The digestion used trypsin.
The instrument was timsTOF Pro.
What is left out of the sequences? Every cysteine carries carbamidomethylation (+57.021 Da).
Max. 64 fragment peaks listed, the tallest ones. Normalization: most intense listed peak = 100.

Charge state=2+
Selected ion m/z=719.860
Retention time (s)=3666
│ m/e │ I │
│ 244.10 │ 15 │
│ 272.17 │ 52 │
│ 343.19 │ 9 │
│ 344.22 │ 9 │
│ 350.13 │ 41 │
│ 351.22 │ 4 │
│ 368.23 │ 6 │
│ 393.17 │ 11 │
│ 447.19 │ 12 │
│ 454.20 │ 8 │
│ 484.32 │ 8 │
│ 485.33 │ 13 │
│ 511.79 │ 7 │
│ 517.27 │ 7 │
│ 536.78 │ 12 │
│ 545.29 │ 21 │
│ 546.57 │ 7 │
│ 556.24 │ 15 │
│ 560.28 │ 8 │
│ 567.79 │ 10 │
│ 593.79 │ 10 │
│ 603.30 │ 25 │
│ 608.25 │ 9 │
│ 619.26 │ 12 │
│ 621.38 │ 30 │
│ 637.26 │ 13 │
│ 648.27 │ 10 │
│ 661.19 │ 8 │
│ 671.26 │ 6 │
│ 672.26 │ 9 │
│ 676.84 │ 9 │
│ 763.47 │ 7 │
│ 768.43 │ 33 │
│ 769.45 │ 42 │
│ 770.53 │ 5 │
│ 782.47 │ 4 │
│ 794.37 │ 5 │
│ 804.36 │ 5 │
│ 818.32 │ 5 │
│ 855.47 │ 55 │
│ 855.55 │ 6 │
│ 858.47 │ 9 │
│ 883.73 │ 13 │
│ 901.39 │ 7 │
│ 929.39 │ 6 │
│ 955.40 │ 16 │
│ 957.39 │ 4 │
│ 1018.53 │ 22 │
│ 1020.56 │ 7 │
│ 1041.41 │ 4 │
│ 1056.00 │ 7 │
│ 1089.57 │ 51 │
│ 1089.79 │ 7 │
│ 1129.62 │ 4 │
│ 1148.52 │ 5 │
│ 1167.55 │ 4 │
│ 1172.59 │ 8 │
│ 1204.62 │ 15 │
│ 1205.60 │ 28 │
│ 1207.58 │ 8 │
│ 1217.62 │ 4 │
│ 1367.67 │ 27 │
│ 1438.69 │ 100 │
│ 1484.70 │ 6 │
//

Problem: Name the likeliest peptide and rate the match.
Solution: AYDAYSFHVLPR
Conf.: 99%

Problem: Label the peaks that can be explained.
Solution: p at 1438.69; y7 at 855.47; y2 at 272.17; y9 at 1089.57; b3 at 350.13; y6 at 768.43; y5 at 621.38; y11 at 1367.67; y8 at 1018.53; y9^2 at 545.29; b8 at 955.40; y10 at 1204.62; y9-NH3^2 at 536.78; y10-H2O^2 at 593.79; y4 at 484.32; y3-NH3 at 368.23; b6 at 671.26; b7 at 818.32; b10 at 1167.55

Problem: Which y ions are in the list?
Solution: y2, y4, y5, y6, y7, y8, y9, y10 and y11.

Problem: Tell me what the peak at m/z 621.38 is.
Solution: The annotation at m/z 621.38 is y5, which stands for the last 5 residues (HVLPR), charge 1+.